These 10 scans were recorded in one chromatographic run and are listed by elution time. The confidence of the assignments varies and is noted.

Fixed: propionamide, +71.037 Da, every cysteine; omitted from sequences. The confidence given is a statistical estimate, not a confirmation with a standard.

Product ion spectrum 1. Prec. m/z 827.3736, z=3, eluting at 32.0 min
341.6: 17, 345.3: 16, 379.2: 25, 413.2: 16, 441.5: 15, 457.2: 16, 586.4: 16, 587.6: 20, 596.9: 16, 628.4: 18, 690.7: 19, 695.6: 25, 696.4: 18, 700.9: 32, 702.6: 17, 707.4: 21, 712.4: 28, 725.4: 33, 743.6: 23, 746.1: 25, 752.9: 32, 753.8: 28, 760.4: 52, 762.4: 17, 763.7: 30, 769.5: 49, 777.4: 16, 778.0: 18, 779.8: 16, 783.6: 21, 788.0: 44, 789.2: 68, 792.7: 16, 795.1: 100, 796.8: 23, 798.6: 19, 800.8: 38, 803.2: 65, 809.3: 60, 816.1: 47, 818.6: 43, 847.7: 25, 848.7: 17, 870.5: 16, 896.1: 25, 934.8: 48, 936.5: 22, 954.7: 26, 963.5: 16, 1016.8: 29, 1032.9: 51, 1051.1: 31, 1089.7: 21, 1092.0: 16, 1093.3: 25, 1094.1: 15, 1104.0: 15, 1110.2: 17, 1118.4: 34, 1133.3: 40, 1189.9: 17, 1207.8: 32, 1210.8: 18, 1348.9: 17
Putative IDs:
1. SKSPADSGNDQDAN(deam)GTSSSQLSTPK	0.65
2. SKSPADSGN(deam)DQDANGTSSSQLSTPK	0.05
3. other	0.30
Fragment assignments (first sequence): 345.3 y(3), 760.4 y(7), 847.7 y(8), 934.8 y(9), 1207.8 y(12), 1089.7 y(22)^2, 1133.3 y(23)^2, 586.4 b(6), 743.6 y(7)-17, 628.4 b(13)-18^2, 1110.2 b(23)-18^2, 848.7 y(8)+i

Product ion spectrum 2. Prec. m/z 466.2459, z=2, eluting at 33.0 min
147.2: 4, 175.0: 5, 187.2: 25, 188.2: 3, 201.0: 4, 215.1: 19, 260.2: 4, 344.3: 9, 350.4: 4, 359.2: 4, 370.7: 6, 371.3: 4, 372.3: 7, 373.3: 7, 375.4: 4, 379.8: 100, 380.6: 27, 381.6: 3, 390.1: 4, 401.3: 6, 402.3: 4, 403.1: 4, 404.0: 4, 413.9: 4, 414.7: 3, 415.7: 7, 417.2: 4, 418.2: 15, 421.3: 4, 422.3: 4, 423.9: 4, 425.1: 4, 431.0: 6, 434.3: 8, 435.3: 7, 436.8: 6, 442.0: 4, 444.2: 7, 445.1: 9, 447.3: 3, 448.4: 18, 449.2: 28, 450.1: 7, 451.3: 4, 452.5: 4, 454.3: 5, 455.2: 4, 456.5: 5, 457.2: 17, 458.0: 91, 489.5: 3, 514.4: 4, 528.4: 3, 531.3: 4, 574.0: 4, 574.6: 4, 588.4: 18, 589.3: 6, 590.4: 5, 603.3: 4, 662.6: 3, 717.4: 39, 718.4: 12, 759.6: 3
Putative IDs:
1. TLEGIQDR	0.99
Calculated monoisotopic mass: 930.4771 Da | Protein match: Acyl carrier protein, mitochondrial (NDUFAB1, O14561)
Fragment assignments: 418.2 y(3), 531.3 y(4), 588.4 y(5), 717.4 y(6), 215.1 b(2), 344.3 b(3), 401.3 b(4), 187.2 a(2), 457.2 prec-18^2, 589.3 y(5)+i, 718.4 y(6)+i

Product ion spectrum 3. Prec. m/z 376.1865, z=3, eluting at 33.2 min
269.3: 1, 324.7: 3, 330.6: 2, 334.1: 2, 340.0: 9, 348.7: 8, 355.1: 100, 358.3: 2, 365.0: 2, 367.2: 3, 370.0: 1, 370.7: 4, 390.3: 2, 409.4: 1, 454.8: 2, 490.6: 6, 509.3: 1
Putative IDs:
1. M(ox)AEIEKFDK	0.90
Calculated monoisotopic mass: 1125.5376 Da
Fragment assignments: 454.8 y(7)^2

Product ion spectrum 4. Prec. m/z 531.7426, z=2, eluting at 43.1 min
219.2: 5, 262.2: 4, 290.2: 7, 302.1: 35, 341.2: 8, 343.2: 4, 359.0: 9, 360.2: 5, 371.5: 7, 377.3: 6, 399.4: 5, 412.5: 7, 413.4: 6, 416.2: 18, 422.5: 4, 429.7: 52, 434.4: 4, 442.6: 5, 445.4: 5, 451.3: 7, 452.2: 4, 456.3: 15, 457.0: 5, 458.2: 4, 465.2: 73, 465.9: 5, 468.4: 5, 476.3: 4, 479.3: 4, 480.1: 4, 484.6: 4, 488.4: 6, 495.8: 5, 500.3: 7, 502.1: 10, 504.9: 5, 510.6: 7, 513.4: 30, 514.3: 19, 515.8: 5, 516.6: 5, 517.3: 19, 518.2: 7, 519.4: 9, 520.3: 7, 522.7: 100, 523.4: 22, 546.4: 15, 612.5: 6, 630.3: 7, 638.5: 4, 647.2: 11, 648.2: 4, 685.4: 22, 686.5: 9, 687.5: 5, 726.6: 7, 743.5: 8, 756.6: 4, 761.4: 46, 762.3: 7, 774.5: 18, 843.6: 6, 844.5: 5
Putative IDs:
1. VM(ox)LGETNPAD	0.70
2. other	0.30
Fragment assignments: 302.1 y(3), 416.2 y(4), 517.3 y(5), 546.4 b(5), 647.2 b(6), 761.4 b(7), 685.4 y(7)-18, 743.5 b(7)-18, 219.2 a(2), 522.7 prec-18^2, 518.2 y(5)+i, 648.2 b(6)+i, 686.5 y(7)-18+i, 762.3 b(7)+i

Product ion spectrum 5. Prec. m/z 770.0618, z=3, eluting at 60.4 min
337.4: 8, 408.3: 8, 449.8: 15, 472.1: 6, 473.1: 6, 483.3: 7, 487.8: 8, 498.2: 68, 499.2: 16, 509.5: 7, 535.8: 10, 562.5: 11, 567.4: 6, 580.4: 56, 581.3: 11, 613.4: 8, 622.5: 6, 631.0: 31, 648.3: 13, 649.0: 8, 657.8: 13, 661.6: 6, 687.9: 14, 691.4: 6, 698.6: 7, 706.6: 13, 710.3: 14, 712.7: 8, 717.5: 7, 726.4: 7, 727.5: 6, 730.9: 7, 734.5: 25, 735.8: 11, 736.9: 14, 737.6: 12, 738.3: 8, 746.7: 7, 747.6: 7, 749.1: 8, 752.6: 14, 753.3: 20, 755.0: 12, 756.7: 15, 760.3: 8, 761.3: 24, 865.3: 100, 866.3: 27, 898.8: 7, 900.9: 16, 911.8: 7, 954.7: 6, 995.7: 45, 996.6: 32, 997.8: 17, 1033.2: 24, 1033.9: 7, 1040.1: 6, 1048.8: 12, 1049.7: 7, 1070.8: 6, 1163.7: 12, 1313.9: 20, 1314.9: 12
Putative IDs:
1. ATAPPAAPAGEGGPPAPPPNLTSNR	0.90
Calculated monoisotopic mass: 2307.1608 Da | Protein match: Vesicle-associated membrane protein 2 (VAMP2, P63027)
Fragment assignments: 898.8 y(8), 449.8 y(8)^2, 995.7 y(9), 498.2 y(9)^2, 1163.7 y(11), 631.0 y(12)^2, 687.9 y(14)^2, 752.6 y(15)^2, 865.3 y(18)^2, 900.9 y(19)^2, 1033.2 y(22)^2, 509.5 b(6), 580.4 b(7), 1313.9 b(16), 562.5 b(7)-18, 1048.8 b(13) or y(10)-18, 581.3 b(7)+i, 996.6 y(9)+i, 1314.9 b(16)+i

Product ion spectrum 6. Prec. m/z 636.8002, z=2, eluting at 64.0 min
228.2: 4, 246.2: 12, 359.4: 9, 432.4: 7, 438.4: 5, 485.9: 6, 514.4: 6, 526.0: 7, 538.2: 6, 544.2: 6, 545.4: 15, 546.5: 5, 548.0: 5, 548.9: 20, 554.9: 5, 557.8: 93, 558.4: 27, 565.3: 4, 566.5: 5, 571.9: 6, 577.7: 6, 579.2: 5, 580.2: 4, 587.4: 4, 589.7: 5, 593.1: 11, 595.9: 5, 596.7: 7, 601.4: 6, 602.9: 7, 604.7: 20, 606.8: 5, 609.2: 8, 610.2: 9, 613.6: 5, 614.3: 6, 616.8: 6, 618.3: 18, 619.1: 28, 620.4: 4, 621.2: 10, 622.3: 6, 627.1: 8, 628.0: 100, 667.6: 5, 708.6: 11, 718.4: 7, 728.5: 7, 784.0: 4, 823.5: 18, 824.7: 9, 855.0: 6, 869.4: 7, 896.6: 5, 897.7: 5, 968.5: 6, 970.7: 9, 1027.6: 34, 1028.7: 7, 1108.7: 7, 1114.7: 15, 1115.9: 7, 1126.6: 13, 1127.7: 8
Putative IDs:
1. SASGM(ox)DYWIVK	0.99
Calculated monoisotopic mass: 1271.5856 Da | Protein match: Dipeptidyl peptidase 1 (CTSC, P53634)
Fragment assignments: 359.4 y(3), 545.4 y(4), 708.6 y(5), 823.5 y(6), 970.7 y(7), 485.9 y(7)^2, 1027.6 y(8), 1114.7 y(9), 557.8 y(9)^2, 565.3 b(6), 1126.6 b(10), 548.9 y(9)-18^2, 1108.7 b(10)-18, 246.2 b(3) or y(2), 628.0 prec-18^2, 546.5 y(4)+i, 824.7 y(6)+i, 1028.7 y(8)+i, 1115.9 y(9)+i, 1127.7 b(10)+i

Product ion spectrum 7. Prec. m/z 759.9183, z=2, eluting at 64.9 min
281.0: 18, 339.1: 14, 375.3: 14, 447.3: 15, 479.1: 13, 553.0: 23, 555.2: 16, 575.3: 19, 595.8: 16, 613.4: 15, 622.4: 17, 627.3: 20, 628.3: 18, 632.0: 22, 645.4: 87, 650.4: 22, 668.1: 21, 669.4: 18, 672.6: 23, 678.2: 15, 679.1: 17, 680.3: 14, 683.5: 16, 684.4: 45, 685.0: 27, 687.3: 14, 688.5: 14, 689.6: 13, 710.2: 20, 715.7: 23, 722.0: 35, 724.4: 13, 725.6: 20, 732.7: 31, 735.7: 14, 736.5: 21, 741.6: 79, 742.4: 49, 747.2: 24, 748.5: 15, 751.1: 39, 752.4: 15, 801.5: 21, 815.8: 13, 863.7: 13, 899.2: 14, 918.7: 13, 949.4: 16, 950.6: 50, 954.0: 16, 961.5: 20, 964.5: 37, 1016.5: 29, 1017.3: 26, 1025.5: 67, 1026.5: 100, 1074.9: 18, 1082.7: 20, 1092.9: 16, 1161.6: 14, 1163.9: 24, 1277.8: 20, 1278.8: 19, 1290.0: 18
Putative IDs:
1. IQNAQYLLQNSVK	0.90
Calculated monoisotopic mass: 1517.8202 Da | Protein match: Heterogeneous nuclear ribonucleoprotein K (HNRNPK, P61978)
Fragment assignments: 447.3 y(4), 575.3 y(5), 688.5 y(6), 801.5 y(7), 964.5 y(8), 1277.8 y(11), 555.2 b(5), 339.1 b(3)-17, 751.1 prec-18^2, 1278.8 y(11)+i

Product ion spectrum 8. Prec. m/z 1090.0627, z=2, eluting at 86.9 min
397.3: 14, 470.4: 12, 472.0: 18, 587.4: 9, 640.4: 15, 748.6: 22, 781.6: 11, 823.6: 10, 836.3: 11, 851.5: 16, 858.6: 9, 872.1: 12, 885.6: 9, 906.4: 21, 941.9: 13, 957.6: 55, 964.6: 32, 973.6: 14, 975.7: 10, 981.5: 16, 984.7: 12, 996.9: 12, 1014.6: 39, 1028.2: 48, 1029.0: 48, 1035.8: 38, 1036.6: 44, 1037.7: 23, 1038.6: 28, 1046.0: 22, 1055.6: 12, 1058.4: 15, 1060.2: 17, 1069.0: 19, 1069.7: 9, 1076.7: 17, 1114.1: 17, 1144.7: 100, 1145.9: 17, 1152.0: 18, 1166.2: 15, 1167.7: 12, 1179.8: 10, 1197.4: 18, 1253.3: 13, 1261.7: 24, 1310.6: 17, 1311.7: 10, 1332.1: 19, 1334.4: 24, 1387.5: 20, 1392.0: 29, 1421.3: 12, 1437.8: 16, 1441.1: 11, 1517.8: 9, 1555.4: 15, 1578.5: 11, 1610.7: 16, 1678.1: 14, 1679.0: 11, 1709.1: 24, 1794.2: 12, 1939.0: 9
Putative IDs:
1. LKPYVSYLAPESEETPLTAA	0.85
2. other	0.15
Calculated monoisotopic mass: 2178.1096 Da | Protein match: Large ribosomal subunit protein mL41 (MRPL41, Q8IXM3)
Fragment assignments: 1144.7 y(11), 1678.1 y(16), 851.5 b(7), 964.6 b(8), 1035.8 b(9), 1261.7 b(11), 1310.6 y(13)-18, 1036.6 b(19)-18^2, 823.6 a(7), 1145.9 y(11)+i, 1311.7 y(13)-18+i, 1679.0 y(16)+i

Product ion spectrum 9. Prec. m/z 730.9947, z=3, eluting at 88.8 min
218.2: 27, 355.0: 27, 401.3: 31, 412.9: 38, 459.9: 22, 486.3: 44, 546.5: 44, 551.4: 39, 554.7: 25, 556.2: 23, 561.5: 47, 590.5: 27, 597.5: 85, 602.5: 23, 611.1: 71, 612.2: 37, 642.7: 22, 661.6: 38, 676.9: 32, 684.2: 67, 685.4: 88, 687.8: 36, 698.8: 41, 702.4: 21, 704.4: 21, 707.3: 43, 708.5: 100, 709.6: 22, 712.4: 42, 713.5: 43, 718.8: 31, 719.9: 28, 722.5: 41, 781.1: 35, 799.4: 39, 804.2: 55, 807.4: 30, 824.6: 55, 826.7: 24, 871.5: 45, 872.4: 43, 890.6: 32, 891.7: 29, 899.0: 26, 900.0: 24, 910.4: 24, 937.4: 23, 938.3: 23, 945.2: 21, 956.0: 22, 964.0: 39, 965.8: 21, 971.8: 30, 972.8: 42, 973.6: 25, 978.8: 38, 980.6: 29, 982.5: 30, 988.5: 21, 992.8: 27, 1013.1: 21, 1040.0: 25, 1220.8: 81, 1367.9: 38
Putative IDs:
1. IDGDGQVNYEEFVQM(ox)MTAK	0.65
2. IDGDGQVNYEEFVQMM(ox)TAK	0.20
3. other	0.15
Protein match: Calmodulin-1 (CALM1, P0DP23)
Fragment assignments (first sequence): 218.2 y(2), 597.5 y(5), 824.6 y(7), 412.9 y(7)^2, 971.8 y(8), 401.3 b(4), 685.4 b(7), 799.4 b(8), 546.5 b(10)^2, 1220.8 b(11), 611.1 b(11)^2, 1367.9 b(12), 871.5 b(15)^2, 978.8 b(17)-18^2

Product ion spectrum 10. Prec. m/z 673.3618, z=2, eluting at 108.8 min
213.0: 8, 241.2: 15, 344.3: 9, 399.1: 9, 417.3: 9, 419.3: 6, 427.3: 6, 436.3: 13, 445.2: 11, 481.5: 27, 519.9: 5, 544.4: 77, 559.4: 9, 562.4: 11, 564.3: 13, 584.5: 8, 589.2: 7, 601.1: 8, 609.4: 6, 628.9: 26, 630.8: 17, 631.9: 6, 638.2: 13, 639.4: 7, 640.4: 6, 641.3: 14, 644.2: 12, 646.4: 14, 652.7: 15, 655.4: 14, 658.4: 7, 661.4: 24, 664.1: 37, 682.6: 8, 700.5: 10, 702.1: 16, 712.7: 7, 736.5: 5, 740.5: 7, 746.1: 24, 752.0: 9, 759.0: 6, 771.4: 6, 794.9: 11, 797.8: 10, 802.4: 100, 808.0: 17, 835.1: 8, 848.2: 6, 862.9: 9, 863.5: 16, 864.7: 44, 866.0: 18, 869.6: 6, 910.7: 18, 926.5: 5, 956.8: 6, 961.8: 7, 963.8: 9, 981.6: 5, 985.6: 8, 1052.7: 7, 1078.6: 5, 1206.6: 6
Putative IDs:
1. EAPFVPVGIAGFAA	0.99
Calculated monoisotopic mass: 1344.7078 Da | Protein match: HIG1 domain family member 1A, mitochondrial (HIGD1A, Q9Y241)
Fragment assignments: 436.3 y(5), 802.4 y(9), 445.2 b(4), 544.4 b(5), 641.3 b(6), 740.5 b(7), 981.6 b(10), 427.3 b(4)-18, 417.3 a(4), 664.1 prec-18^2

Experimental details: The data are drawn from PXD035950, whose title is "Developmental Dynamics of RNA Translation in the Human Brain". Source species: Homo sapiens. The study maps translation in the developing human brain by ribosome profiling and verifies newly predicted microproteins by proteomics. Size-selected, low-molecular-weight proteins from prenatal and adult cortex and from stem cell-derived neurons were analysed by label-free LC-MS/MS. Sample details: material: neurons. Protein cleavage by trypsin. MS instrument: LTQ Orbitrap Velos | fragmentation: CID. The fragment scans are low resolution (about ±0.5 m/z).